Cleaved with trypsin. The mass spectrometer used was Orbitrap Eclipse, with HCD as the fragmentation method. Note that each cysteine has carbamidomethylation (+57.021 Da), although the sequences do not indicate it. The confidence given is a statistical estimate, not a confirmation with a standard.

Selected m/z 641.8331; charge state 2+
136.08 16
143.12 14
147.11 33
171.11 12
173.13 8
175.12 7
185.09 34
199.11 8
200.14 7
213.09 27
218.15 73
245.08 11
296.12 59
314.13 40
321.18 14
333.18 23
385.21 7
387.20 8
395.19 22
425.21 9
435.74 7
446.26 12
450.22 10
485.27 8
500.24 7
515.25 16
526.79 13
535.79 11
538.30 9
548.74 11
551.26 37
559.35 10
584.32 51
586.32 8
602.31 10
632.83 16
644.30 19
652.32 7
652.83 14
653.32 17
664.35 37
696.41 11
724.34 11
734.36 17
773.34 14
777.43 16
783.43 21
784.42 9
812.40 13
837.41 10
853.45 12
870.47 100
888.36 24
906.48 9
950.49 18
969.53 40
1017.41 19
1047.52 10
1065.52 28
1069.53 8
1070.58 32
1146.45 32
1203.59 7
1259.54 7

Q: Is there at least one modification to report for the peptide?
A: No modifications to list.

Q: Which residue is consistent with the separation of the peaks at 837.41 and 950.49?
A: For a gap of 113.08, the match is leucine or isoleucine (L/I), with residue mass 113.08.

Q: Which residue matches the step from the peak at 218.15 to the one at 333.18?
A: Observed difference: 115.03. Matching residue: aspartate (D). Residue mass: 115.03.

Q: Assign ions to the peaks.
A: y1 147.11, y2 218.15, y3 333.18, y4 446.26, y5 559.35, y7 783.43, y8 870.47, y8++ 435.74, y9 969.53, y9++ 485.27, y10 1070.58, y10++ 535.79, y11++ 584.32, b2 213.09, b3 314.13, b8 837.41, b9 950.49, b10 1065.52, y2-H2O 200.14, y10-H2O++ 526.79, b3-H2O 296.12, b4-H2O 395.19, b10-H2O 1047.52, a2 185.09, p-H2O++ 632.83, int. PT-CO 171.11, int. PT 199.11, int. PTVS 385.21, int. SSHL 425.21

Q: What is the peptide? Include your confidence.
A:
1. DPTVSSHLIDAK (0.99)